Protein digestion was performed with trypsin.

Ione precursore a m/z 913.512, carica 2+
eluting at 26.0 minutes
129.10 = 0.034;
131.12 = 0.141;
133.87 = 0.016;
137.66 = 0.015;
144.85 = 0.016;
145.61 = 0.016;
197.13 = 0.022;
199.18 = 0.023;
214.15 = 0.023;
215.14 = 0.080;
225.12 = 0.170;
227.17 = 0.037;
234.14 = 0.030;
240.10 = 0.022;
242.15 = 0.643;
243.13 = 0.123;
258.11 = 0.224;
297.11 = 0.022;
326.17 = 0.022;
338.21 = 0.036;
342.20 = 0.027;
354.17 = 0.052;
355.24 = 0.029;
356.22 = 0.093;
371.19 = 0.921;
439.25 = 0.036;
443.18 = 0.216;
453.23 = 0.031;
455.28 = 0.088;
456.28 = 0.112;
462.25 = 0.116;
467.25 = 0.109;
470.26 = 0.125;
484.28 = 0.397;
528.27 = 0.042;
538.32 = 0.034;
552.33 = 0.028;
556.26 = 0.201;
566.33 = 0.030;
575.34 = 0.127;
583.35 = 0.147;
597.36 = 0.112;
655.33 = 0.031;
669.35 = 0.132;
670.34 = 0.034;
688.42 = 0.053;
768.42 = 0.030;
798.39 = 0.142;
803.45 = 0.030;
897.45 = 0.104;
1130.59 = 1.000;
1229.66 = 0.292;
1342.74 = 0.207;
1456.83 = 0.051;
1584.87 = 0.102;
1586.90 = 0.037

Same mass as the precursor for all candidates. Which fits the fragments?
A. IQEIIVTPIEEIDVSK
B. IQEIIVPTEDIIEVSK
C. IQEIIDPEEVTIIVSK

B, i.e. IQEIIVPTEDIIEVSK.

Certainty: very high, 99%
Marked peaks: 234.14 -> y2, 462.25 -> y4, 575.34 -> y5, 688.42 -> y6, 803.45 -> y7, 1130.59 -> y10, 1229.66 -> y11, 1342.74 -> y12, 1584.87 -> y14, 242.15 -> b2, 371.19 -> b3, 484.28 -> b4, 597.36 -> b5, 129.10 -> y1-H2O, 225.12 -> b2-NH3, 354.17 -> b3-NH3, 467.25 -> b4-NH3, 214.15 -> a2, 456.28 -> a4, 197.13 -> int VP, 199.18 -> int II-CO, 215.14 -> int EI-CO, 227.17 -> int II, 240.10 -> int QE-H2O, 243.13 -> int EI, 258.11 -> int QE, 338.21 -> int EII-H2O, 342.20 -> int DII, 356.22 -> int EII, 443.18 -> int PTED, 455.28 -> int EIIV, 556.26 -> int PTEDI, 669.35 -> int PTEDII, 670.34 -> int PTEDII isotope